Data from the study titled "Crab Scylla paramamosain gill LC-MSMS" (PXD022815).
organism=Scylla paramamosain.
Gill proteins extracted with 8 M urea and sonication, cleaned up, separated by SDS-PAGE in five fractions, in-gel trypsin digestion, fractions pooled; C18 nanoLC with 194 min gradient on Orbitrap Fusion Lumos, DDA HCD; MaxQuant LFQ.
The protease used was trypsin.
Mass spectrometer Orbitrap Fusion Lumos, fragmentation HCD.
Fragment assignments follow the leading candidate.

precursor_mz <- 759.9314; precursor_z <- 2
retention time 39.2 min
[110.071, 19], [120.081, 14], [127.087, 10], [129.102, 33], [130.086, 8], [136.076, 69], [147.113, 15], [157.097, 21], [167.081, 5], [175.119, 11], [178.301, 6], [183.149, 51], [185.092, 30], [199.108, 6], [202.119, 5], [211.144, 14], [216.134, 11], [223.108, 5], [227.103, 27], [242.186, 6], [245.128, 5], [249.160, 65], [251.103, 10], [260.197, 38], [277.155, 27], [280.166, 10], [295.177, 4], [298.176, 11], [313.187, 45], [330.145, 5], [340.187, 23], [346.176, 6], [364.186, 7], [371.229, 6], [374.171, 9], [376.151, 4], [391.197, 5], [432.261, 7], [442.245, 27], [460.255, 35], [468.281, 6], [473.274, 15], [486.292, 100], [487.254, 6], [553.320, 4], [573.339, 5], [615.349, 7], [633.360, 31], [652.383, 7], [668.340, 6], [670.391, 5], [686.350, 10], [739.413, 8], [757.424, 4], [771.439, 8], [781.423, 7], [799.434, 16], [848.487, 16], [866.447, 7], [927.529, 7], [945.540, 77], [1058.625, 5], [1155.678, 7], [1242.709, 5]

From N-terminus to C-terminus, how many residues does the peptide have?
Number of residues: 13.

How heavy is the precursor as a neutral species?
Multiplying (m/z − 1.00728) by 2 gives a neutral mass of 1517.848 Da.

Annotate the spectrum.
y4 (486.292), y8 (945.540), imm. Y (136.076), a2 (249.160), int. PI-CO (183.149), int. PSK (313.187), y2 (260.197), int. PSKF (460.255), y1-H2O (129.102), y5 (633.360), int. SP (185.092), int. PE (227.103), b2 (277.155), int. PEL (340.187), int. SP-CO (157.097), y7 (848.487), y8^2 (473.274), y1 (147.113), imm. F (120.081), int. PI (211.144), int. SK (216.134), int. SPI (298.176), int. YS (251.103), int. PSKFPE (686.350), int. SPI-H2O (280.166), int. FPE (374.171), y1-NH3 (130.086), b3 (364.186), y5-H2O (615.349), y10 (1155.678), y8-H2O (927.529), y4-H2O (468.281), b3-H2O (346.176), y3-H2O (371.229), y2-H2O (242.186), int. FPEL (487.254), int. PE-CO (199.108), int. PIPSKF (670.391), y11 (1242.709), int. SP-H2O (167.081), int. YS-CO (223.108), int. FP (245.128), y9 (1058.625), int. PSK-H2O (295.177)

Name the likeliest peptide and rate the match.
IYSPIPSKFPELK
Est. probability: 0.99

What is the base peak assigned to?
That peak, m/z 486.292, is y4: the last 4 residues (PELK), charge 1+.

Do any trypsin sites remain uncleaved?
1, C-terminal to K8.